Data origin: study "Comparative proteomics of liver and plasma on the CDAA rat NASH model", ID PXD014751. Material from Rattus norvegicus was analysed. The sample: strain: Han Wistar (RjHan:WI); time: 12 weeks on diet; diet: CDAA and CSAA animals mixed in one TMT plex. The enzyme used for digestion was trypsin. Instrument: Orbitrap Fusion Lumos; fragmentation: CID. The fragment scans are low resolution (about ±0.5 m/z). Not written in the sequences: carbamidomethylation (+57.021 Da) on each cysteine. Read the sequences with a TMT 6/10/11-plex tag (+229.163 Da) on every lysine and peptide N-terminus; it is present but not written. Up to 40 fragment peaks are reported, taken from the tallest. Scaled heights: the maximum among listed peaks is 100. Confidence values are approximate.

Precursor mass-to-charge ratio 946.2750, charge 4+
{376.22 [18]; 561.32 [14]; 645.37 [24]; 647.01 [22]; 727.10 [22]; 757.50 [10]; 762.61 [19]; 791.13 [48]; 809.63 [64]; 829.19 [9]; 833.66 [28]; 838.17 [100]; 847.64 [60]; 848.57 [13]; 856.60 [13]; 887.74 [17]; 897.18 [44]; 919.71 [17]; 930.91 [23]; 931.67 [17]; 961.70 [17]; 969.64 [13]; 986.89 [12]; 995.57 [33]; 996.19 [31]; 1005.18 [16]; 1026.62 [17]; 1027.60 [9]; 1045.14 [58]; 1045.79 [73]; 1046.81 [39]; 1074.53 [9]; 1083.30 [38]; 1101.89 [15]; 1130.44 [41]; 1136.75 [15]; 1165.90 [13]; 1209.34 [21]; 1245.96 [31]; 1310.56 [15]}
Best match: ALFPVVLGHECAGIVESVGPGVTNFKPGDK
Confidence in the match: firm, 99%
Competing matches: none close
Modified residues: only the fixed ones
Elemental formula: C164[13C]12H280N39[15N]3O47S
Calculated mass: 3781.0845 Da
Mass error: -3.6 ppm
Source protein: All-trans-retinol dehydrogenase [NAD(+)] ADH4 (Adh4, Q64563)
Residues the ladder does not order: A1-F3, P4-V5, P20-K26, P27-D29
Fragment matches:
y1+	376.22
y4+	645.37
y11++	809.63
y12++	838.17
y13++	887.74
y15++	995.57
y16++	1045.14
y17++	1101.89
y18++	1130.44
y19++	1165.90
y20++	1245.96
y21++	1310.56
y22+++	919.71
b3+	561.32
b5+	757.50
b6+	856.60
b7+	969.64
b8+	1026.62
b10++	647.01
b11++	727.10
b12++	762.61
b13++	791.13
b14++	847.64
b15++	897.18
b16++	961.70
b17++	1005.18
b19++	1083.30
b8+ iso1	1027.60